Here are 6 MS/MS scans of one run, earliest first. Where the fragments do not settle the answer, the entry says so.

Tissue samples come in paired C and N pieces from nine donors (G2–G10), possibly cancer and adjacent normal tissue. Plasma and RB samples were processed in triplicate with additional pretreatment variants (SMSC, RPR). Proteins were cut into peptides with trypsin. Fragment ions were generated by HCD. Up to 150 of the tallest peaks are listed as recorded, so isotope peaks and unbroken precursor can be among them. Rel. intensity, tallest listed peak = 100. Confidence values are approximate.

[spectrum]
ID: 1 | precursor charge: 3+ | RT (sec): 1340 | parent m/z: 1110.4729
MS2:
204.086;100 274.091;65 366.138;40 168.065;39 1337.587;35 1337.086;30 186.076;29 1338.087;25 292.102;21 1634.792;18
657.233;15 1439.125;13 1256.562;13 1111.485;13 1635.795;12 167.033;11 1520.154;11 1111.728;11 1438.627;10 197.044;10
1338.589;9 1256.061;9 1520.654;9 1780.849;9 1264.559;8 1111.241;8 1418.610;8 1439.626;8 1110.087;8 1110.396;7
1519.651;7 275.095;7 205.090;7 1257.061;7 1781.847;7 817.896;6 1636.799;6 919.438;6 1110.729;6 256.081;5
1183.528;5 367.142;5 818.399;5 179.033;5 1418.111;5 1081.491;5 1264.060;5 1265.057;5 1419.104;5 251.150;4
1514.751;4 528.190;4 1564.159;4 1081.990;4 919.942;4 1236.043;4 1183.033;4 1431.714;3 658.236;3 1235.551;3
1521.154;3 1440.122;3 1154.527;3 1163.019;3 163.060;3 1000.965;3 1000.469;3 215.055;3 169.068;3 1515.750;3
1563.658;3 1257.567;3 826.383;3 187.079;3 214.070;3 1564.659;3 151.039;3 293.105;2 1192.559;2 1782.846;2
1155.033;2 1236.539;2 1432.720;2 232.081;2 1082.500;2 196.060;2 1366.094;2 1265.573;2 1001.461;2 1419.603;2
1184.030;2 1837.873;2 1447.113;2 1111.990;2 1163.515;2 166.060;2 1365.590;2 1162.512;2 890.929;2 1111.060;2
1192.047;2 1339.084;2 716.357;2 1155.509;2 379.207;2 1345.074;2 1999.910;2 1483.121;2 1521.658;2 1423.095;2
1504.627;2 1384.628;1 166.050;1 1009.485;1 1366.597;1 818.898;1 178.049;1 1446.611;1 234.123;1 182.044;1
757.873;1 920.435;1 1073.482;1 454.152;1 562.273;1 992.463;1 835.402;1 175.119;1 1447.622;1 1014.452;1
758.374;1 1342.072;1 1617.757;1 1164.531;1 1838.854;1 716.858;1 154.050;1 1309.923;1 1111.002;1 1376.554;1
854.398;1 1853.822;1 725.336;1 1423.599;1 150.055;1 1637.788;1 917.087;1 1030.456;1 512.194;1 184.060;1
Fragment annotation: HexNAc-2H2O 168.065 | HexNAc-2H2O isotope 169.068 | y1 175.119 | HexNAc-H2O 186.076 | HexNAc-H2O isotope 187.079 | HexNAc 204.086 | HexNAc isotope 205.090 | b2 251.150 | NeuAc-H2O 274.091 | NeuAc-H2O isotope 275.095 | NeuAc 292.102 | NeuAc isotope 293.105 | HexHexNAc 366.138 | HexHexNAc isotope 367.142 | b3 379.207 | HexHexNAcFuc 512.194 | Hex2HexNAc 528.190 | y4 562.273 | HexHexNAcNeuAc 657.233 | HexHexNAcNeuAc isotope 658.236 | Y0^2 716.357 | Y0^2 isotope 716.858 | y5 725.336 | Y1^2 817.896 | Y1^2 isotope 818.399 | Y1^2 2nd isotope 818.898 | y6 826.383 | Y1+Fuc^2 890.929 | Y2^2 919.438 | Y2^2 isotope 919.942 | Y2+Fuc^2 992.463 | Y3^2 1000.469 | Y3^2 isotope 1000.965 | Y3^2 2nd isotope 1001.461 | Y4^2 1081.491 | Y4^2 isotope 1081.990 | Y4^2 2nd isotope 1082.500 | Y5^2 1162.512 | Y5^2 isotope 1163.019 | Y5^2 2nd isotope 1163.515 | Y0 1431.714 | Y0 isotope 1432.720 | Y1 1634.792 | Y1 isotope 1635.795 | Y1 2nd isotope 1636.799 | Y1+Fuc 1780.849 | Y1+Fuc isotope 1781.847 | Y1+Fuc 2nd isotope 1782.846 | Y2 1837.873 | Y3 1999.910
Proposed peptides:
1. IHQN[Glycan:HexNAc4Hex4Fuc1NeuAc1]ITYQVC[Carbamidomethyl]R | 90%

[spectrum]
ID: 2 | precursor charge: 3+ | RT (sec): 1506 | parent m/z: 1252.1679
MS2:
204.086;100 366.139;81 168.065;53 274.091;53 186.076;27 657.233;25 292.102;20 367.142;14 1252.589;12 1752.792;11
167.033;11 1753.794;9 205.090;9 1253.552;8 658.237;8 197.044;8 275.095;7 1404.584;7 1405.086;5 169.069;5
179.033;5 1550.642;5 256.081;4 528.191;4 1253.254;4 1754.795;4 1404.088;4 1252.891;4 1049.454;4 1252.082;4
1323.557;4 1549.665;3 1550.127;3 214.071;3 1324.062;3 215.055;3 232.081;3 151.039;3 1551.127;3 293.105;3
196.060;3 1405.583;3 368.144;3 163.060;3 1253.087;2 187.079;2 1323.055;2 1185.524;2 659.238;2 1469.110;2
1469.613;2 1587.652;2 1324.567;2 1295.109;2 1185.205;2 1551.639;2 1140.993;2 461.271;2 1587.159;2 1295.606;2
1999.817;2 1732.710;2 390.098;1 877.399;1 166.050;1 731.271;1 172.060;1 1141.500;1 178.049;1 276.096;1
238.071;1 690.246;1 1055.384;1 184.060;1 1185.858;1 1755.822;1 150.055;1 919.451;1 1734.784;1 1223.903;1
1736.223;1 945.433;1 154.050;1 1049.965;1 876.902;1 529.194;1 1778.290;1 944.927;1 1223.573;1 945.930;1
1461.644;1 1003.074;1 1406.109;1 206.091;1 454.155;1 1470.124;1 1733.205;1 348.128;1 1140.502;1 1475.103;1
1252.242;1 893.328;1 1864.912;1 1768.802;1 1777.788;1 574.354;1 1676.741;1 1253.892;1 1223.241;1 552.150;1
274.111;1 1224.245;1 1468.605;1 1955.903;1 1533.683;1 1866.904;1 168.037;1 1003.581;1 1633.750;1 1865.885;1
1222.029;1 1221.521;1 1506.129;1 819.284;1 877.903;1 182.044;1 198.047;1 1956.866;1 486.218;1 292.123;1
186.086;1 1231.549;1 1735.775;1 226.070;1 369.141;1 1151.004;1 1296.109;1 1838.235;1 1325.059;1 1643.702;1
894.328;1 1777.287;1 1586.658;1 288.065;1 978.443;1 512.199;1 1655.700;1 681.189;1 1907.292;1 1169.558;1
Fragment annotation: no ion series assigned
Proposed peptides: unknown

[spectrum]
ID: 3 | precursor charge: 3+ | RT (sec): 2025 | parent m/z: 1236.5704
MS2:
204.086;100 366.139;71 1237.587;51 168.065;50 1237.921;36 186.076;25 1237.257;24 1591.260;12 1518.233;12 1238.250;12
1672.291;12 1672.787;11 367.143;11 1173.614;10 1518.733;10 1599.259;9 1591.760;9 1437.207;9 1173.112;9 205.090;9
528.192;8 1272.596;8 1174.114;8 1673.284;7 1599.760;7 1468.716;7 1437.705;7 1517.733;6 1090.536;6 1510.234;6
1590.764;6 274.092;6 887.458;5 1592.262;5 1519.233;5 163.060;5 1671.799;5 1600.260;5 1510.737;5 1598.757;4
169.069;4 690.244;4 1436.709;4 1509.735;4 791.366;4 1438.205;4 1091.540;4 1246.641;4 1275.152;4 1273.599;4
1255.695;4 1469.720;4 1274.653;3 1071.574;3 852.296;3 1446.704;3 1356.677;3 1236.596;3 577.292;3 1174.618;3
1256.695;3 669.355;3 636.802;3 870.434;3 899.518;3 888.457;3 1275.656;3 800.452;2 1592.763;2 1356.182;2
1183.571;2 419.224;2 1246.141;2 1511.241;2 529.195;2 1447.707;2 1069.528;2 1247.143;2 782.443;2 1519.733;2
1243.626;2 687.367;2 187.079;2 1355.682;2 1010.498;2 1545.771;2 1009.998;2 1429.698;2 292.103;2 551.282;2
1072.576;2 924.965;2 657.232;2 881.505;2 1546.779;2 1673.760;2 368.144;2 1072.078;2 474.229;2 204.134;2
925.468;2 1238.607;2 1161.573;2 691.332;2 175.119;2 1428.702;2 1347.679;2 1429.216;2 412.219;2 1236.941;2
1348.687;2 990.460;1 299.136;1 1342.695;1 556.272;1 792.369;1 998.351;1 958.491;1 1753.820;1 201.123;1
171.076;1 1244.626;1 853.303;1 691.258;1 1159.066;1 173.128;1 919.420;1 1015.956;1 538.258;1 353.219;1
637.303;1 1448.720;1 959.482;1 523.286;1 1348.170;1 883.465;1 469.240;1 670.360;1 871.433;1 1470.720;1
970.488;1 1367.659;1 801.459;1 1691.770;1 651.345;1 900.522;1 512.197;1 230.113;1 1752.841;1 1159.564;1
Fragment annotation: HexNAc-2H2O 168.065 | HexNAc-2H2O isotope 169.069 | a2 173.128 | HexNAc-H2O 186.076 | HexNAc-H2O isotope 187.079 | b2 201.123 | HexNAc 204.086 | y2 204.134 | HexNAc isotope 205.090 | int TQ 230.113 | HexHexNAc 366.139 | HexHexNAc isotope 367.143 | HexHexNAc 2nd isotope 368.144 | b4-18 412.219 | y4 419.224 | b5-18 469.240 | HexHexNAcFuc 512.197 | Hex2HexNAc 528.192 | Hex2HexNAc isotope 529.195 | b6-18 556.272 | y6 577.292 | b7-18 669.355 | b7-18 isotope 670.360 | b7 687.367 | y7 691.332 | b8-18 782.443 | b8 800.452 | b8 isotope 801.459 | y9-17 870.434 | y9-17 isotope 871.433 | b9-18 881.505 | y9 887.458 | y9 isotope 888.457 | b9 899.518 | b9 isotope 900.522 | y10 958.491 | b11 1071.574 | b11 isotope 1072.576 | Y1^2 1173.112 | Y1^2 isotope 1173.614 | Y1^2 2nd isotope 1174.114 | Y1^2 3rd isotope 1174.618 | y13 1243.626 | y13 isotope 1244.626 | Y1+Fuc^2 1246.141 | Y1+Fuc^2 isotope 1246.641 | Y1+Fuc^2 2nd isotope 1247.143 | b13 1255.695 | b13 isotope 1256.695 | Y2^2 1274.653 | Y2^2 isotope 1275.152 | Y2^2 2nd isotope 1275.656 | y14 1342.695 | Y2+Fuc^2 1347.679 | Y2+Fuc^2 isotope 1348.170 | Y3^2 1355.682 | Y3^2 isotope 1356.182 | Y3^2 2nd isotope 1356.677 | Y4^2 1436.709 | Y4^2 isotope 1437.207 | Y4^2 2nd isotope 1437.705 | Y4^2 3rd isotope 1438.205 | Y5^2 1517.733 | Y5^2 isotope 1518.233 | Y5^2 2nd isotope 1518.733 | Y5^2 3rd isotope 1519.233
Proposed peptides:
1. SLTQGSLIVGDLAPVNGTSQGK plus an N-glycan near 1566 Da; its composition is open | 90%

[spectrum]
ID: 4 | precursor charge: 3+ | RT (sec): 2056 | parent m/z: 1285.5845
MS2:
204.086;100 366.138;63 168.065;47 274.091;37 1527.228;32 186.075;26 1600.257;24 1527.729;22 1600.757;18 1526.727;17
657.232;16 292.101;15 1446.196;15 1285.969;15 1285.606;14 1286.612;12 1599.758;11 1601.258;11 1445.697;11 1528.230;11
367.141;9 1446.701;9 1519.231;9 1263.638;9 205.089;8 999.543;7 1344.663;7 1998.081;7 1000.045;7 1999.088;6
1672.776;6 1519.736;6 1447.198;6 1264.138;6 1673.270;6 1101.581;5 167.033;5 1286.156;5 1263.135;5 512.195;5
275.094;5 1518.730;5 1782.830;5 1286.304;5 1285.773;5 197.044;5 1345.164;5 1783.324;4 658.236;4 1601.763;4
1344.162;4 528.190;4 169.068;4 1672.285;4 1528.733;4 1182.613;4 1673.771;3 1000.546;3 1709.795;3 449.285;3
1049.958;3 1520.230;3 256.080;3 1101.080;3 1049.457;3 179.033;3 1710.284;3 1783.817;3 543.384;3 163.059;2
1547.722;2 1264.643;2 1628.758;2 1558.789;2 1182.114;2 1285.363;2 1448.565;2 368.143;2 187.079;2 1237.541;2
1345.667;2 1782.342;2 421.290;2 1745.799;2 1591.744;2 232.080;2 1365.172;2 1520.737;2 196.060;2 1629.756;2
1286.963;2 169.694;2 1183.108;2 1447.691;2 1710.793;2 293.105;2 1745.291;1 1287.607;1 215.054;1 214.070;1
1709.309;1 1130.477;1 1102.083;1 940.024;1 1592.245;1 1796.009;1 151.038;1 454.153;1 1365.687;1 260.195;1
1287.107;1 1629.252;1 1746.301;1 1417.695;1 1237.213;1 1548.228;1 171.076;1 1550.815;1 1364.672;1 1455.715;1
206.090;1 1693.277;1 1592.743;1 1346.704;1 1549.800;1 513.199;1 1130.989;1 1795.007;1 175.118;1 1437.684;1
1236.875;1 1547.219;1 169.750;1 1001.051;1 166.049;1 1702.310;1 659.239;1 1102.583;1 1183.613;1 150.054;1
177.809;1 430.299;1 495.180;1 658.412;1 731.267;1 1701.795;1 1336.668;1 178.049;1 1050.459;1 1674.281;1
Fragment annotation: HexNAc-2H2O 168.065 | HexNAc-2H2O isotope 169.068 | HexNAc-H2O 186.075 | HexNAc-H2O isotope 187.079 | HexNAc 204.086 | HexNAc isotope 205.089 | HexNAc 2nd isotope 206.090 | y2 260.195 | NeuAc-H2O 274.091 | NeuAc-H2O isotope 275.094 | NeuAc 292.101 | NeuAc isotope 293.105 | HexHexNAc 366.138 | HexHexNAc isotope 367.141 | HexHexNAc 2nd isotope 368.143 | a4 421.290 | b4 449.285 | HexHexNAcFuc 512.195 | HexHexNAcFuc isotope 513.199 | Hex2HexNAc 528.190 | y5 543.384 | HexHexNAcNeuAc 657.232 | HexHexNAcNeuAc isotope 658.236 | HexHexNAcNeuAc 2nd isotope 659.239 | Y1^2 999.543 | Y1^2 isotope 1000.045 | Y1^2 2nd isotope 1000.546 | Y1^2 3rd isotope 1001.051 | Y2^2 1101.080 | Y2^2 isotope 1101.581 | Y2^2 2nd isotope 1102.083 | Y2^2 3rd isotope 1102.583 | Y3^2 1182.114 | Y3^2 isotope 1182.613 | Y3^2 2nd isotope 1183.108 | Y3^2 3rd isotope 1183.613 | Y4^2 1263.135 | Y4^2 isotope 1263.638 | Y4^2 2nd isotope 1264.138 | Y4^2 3rd isotope 1264.643 | Y5^2 1344.162 | Y5^2 isotope 1344.663 | Y5^2 2nd isotope 1345.164 | Y5^2 3rd isotope 1345.667 | Y0 1795.007 | Y0 isotope 1796.009 | Y1 1998.081 | Y1 isotope 1999.088
Proposed peptides:
1. VVLHPN[Glycan:HexNAc4Hex5Fuc1NeuAc1]YSQVDIGLIK | 90%

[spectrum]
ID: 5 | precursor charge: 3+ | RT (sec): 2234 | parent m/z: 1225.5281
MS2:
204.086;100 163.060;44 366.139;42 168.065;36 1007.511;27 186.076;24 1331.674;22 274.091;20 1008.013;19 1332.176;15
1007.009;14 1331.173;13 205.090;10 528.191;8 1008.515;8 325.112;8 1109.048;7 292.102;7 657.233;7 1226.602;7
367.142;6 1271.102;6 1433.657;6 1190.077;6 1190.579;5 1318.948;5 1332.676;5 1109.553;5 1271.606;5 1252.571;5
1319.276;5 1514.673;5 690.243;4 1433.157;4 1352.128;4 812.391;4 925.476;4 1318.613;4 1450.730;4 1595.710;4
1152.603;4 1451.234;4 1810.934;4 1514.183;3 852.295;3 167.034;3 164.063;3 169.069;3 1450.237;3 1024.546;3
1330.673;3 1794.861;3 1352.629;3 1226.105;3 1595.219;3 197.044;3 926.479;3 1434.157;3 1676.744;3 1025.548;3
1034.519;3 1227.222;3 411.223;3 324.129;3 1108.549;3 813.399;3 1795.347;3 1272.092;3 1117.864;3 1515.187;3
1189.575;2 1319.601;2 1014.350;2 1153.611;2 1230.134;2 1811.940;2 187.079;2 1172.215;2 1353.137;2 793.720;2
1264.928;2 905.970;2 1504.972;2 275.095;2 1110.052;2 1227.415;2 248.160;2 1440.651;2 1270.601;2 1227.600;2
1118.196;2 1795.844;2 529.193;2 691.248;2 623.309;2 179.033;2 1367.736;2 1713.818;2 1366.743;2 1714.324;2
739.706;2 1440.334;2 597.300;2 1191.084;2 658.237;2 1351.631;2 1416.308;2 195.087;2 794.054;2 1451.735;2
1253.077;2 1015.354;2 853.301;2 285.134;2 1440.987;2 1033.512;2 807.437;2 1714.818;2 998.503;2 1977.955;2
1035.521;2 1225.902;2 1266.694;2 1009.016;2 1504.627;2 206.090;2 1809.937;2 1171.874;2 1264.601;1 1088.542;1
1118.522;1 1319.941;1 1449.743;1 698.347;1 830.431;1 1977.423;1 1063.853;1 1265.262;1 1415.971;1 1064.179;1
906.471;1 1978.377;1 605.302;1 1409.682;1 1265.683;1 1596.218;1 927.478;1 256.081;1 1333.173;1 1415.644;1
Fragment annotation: HexNAc-2H2O 168.065 | HexNAc-2H2O isotope 169.069 | HexNAc-H2O 186.076 | HexNAc-H2O isotope 187.079 | HexNAc 204.086 | HexNAc isotope 205.090 | y2 248.160 | HexHexNAc 366.139 | HexHexNAc isotope 367.142 | y3 411.223 | Hex2HexNAc 528.191 | Hex2HexNAc isotope 529.193 | y4 597.300 | y5 698.347 | y6 812.391 | y6 isotope 813.399 | y7 925.476 | y7 isotope 926.479 | y7 2nd isotope 927.478 | Y1^2 1007.009 | y8-17 1007.511 | y8-17 isotope 1008.515 | y8 1024.546 | y8 isotope 1025.548 | Y2^2 1108.549 | y9 1152.603 | y9 isotope 1153.611 | Y3^2 1189.575 | Y3^2 isotope 1190.077 | Y3^2 2nd isotope 1190.579 | Y3^2 3rd isotope 1191.084 | y10 1265.683 | y10 isotope 1266.694 | Y4^2 1270.601 | Y4^2 isotope 1271.102 | Y4^2 2nd isotope 1271.606 | Y5^2 1351.631 | Y5^2 isotope 1352.128 | Y5^2 2nd isotope 1352.629 | Y5^2 3rd isotope 1353.137 | y11 1366.743 | y11 isotope 1367.736 | Y0 1809.937
Proposed peptides:
1. LNDTTLQVLNTWYTK carrying about 1865 Da of N-glycan of unsettled composition | 90%

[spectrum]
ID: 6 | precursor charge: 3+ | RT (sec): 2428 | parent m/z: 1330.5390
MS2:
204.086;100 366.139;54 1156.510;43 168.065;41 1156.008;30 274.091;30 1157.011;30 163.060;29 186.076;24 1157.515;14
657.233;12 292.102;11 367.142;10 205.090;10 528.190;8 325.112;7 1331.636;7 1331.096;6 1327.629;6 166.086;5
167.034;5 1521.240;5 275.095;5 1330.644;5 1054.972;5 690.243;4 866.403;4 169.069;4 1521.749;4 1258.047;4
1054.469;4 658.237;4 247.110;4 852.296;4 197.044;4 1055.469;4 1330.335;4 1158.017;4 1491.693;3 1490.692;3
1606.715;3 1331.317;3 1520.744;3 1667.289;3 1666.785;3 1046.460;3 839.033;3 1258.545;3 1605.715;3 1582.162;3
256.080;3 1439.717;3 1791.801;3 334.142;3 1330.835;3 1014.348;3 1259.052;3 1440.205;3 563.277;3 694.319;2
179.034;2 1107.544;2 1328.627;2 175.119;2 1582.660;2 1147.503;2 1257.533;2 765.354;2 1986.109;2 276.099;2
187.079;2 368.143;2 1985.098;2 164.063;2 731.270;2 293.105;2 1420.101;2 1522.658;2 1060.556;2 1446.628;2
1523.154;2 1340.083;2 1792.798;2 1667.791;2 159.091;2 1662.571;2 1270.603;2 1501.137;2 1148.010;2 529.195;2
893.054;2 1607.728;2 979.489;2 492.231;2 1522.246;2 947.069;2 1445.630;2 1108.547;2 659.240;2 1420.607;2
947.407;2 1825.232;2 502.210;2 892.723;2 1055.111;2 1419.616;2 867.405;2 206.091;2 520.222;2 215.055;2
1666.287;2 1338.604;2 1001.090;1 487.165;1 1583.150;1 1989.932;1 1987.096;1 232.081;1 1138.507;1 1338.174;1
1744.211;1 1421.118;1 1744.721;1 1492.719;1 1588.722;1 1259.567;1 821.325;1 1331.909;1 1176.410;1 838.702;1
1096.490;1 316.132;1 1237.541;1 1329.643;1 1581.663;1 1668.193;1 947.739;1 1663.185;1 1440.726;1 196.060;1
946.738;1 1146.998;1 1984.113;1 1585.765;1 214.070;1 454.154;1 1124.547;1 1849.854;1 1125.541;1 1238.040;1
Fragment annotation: imm(W) 159.091 | HexNAc-2H2O 168.065 | HexNAc-2H2O isotope 169.069 | y1 175.119 | HexNAc-H2O 186.076 | HexNAc-H2O isotope 187.079 | HexNAc 204.086 | HexNAc isotope 205.090 | b2 247.110 | NeuAc-H2O 274.091 | NeuAc-H2O isotope 275.095 | NeuAc-H2O 2nd isotope 276.099 | NeuAc 292.102 | NeuAc isotope 293.105 | b3-18 316.132 | b3 334.142 | HexHexNAc 366.139 | HexHexNAc isotope 367.142 | HexHexNAc 2nd isotope 368.143 | a4 492.231 | b4-18 502.210 | b4 520.222 | Hex2HexNAc 528.190 | Hex2HexNAc isotope 529.195 | HexHexNAcNeuAc 657.233 | HexHexNAcNeuAc isotope 658.237 | HexHexNAcNeuAc 2nd isotope 659.240 | b6 821.325 | Y2^3 838.702 | Y2^3 isotope 839.033 | Y3^3 892.723 | Y3^3 isotope 893.054 | Y4^3 946.738 | Y4^3 isotope 947.069 | Y4^3 2nd isotope 947.407 | Y4^3 3rd isotope 947.739 | Y0^2 1054.469 | Y0^2 isotope 1054.972 | Y0^2 2nd isotope 1055.469 | y10 1124.547 | y10 isotope 1125.541 | Y1^2 1156.008 | Y1^2 isotope 1156.510 | Y1^2 2nd isotope 1157.011 | Y1^2 3rd isotope 1157.515 | Y2^2 1257.533 | y11-17 1270.603 | Y4^2 1419.616 | b11 1445.630 | b11 isotope 1446.628 | y13 1588.722
Proposed peptides:
1. VM[Oxidation]SWWDYGYQITAMANR plus an N-glycan near 1882 Da; its composition is open | 90%